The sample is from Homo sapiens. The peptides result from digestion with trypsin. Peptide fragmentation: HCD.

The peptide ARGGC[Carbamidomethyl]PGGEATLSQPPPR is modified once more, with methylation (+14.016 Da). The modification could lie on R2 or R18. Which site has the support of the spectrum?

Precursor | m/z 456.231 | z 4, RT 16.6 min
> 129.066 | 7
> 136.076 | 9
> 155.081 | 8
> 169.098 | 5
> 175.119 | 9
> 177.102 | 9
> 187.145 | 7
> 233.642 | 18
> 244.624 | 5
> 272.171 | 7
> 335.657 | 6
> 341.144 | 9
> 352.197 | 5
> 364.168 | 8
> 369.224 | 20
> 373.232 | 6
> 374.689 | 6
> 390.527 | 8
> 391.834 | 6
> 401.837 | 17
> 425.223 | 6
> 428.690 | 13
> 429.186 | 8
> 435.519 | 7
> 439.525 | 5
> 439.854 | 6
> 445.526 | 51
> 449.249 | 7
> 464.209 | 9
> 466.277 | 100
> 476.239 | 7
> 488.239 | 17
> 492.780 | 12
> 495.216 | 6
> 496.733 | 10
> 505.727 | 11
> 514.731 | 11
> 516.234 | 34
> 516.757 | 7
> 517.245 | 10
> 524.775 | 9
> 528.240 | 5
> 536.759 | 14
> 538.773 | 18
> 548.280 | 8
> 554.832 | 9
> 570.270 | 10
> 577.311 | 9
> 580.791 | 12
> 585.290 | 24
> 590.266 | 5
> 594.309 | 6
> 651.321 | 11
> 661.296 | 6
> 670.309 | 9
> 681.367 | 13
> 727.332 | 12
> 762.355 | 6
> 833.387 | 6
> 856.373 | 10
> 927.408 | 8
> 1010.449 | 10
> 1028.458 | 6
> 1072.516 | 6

It is on R2, making the peptide AR[Methyl]GGC[Carbamidomethyl]PGGEATLSQPPPR. The evidence from y3 at 369.224, y4 at 466.277 and b5 at 516.234 fits R2 and not R18.

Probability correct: 0.99
Fragment ions: 155.081 is internal PG, 175.119 is y1, 233.642 is y4^2, 272.171 is y2, 335.657 is b7^2, 341.144 is internal PGGE, 352.197 is y3-NH3, 364.168 is b8^2, 369.224 is y3, 428.690 is b9^2, 449.249 is y4-NH3, 464.209 is b10^2, 466.277 is y4, 488.239 is a5, 505.727 is b11-H2O^2, 514.731 is b11^2, 516.234 is b5, 577.311 is y5-NH3, 670.309 is b7, 681.367 is y6, 727.332 is b8, 856.373 is b9, 927.408 is b10, 1010.449 is b11-H2O, 1028.458 is b11
Likely also present: GAAPPAAATAYDRH, 3+, precursor 456.89. Ions: 129.066 is b2, 590.266 is y4, 762.355 is y6, 833.387 is y7, 1072.516 is y10